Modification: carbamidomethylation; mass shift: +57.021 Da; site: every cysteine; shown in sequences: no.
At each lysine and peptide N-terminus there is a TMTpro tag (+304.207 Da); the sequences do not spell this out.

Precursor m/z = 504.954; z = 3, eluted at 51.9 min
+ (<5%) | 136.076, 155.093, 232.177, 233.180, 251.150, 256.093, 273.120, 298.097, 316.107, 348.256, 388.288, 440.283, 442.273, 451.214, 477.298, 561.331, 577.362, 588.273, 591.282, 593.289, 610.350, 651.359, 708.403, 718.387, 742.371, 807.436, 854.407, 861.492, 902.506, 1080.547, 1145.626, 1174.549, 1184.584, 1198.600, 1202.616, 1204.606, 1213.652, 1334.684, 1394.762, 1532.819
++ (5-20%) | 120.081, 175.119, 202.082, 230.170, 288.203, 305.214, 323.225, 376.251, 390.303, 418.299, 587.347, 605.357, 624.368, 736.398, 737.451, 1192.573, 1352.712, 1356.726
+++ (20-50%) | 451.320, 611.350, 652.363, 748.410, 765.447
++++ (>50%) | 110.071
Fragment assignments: 451.320 y1 +K, 611.350 y2 +C, 748.410 y3 +H, 861.492 y4 +L, 376.251 b1 +A, 652.363 b3 +EF, 765.447 b4 +L, 902.506 b5 +H, 348.256 a1, 477.298 a2, 624.368 a3, 737.451 a4, 251.150 internal LH, 298.097 internal HC, 110.071 immonium H, 120.081 immonium F, 305.214 whole tag
ID: AEFLHCK
Confidence: 98%
PTMs: only the fixed ones
Chemical formula: C56[13C]14H111N13[15N]4O17S
Explained intensity: 65%
Backbone bonds with an ion: 5 of 6
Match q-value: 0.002
Peptide ends: one end was not made by the enzyme
Stretches of unproven order: E2-F3

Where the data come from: This sample is of Rattus norvegicus origin. Sample conditions: material: hippocampus; time: young adult (8 weeks old at start); tmt mix: ethanol gavage and water gavage rats; fraction: 8. Digested with trypsin. The instrument in this experiment was Q Exactive HF.